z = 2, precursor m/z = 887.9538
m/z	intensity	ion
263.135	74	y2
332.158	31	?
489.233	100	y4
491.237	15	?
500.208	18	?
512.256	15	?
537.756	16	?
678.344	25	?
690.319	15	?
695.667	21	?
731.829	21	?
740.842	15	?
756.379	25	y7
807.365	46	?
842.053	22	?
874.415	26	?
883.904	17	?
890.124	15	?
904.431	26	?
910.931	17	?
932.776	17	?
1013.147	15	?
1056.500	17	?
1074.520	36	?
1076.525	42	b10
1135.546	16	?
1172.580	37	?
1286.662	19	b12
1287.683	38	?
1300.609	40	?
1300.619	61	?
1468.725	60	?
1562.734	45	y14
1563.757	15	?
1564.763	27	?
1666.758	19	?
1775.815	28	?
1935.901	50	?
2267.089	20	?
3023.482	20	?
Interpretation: VIPSQEHLDGPLPEPF
Estimated confidence: 0.90
Competing matches: none in contention
Calculated monoisotopic mass: 1773.8938 Da
Precursor error: -0.4 ppm
Explained intensity: 26%
Bond coverage: 5 of 15
Species: Mus musculus
Measured neutral mass: 1773.893 Da

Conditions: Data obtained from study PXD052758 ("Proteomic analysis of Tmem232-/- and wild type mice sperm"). This sample is of Mus musculus origin. Sample details: material: sperm from caudal epididymis; time: 8 weeks old; multiplexed genotypes: Tmem232 knockout and wild type. The proteins were cleaved with trypsin. MS/MS acquired on timsTOF Pro. Fragment peaks have been charge-reduced to 1+ wherever their charge could be determined.